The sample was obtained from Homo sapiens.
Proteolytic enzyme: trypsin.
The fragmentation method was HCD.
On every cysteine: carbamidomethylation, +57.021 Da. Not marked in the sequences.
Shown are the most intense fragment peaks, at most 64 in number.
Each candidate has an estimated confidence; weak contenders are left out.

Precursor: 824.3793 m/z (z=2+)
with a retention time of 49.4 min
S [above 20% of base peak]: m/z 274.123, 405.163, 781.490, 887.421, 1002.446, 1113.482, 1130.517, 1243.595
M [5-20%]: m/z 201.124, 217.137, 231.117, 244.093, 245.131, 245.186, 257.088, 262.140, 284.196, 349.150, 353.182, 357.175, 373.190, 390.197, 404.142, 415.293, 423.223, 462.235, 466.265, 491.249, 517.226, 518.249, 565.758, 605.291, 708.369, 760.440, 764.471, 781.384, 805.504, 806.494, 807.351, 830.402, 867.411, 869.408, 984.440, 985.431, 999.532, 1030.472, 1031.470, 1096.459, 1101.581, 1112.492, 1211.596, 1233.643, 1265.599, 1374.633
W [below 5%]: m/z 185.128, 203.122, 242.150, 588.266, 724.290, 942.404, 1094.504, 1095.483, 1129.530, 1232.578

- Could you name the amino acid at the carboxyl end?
  Lysine (K).

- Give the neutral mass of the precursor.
  1646.744 Da, where the mass equals 2 times (m/z − 1.00728).

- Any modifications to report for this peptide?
  Yes, report carbamylation on the N-terminus.

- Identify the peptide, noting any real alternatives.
  (+43.01)-MVMIQDGPQNTGADK, probability 0.99

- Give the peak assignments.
  203.122 [internal VM-CO] | 217.137 [internal MI-CO] | 231.117 [internal VM] | 242.150 [internal IQ] | 244.093 [internal QD] | 245.131 [internal MI] | 262.140 [y2] | 274.123 [b2] | 357.175 [internal IQD] | 373.190 [internal MIQ] | 390.197 [y4] | 405.163 [b3] | 491.249 [y5] | 518.249 [b4] | 565.758 [y11++] | 588.266 [y6-NH3] | 605.291 [y6] | 830.402 [y8] | 869.408 [y9-H2O] | 887.421 [y9] | 984.440 [y10-H2O] | 985.431 [y10-NH3] | 1002.446 [y10] | 1112.492 [y11-H2O] | 1113.482 [y11-NH3] | 1130.517 [y11] | 1243.595 [y12] | 1374.633 [y13]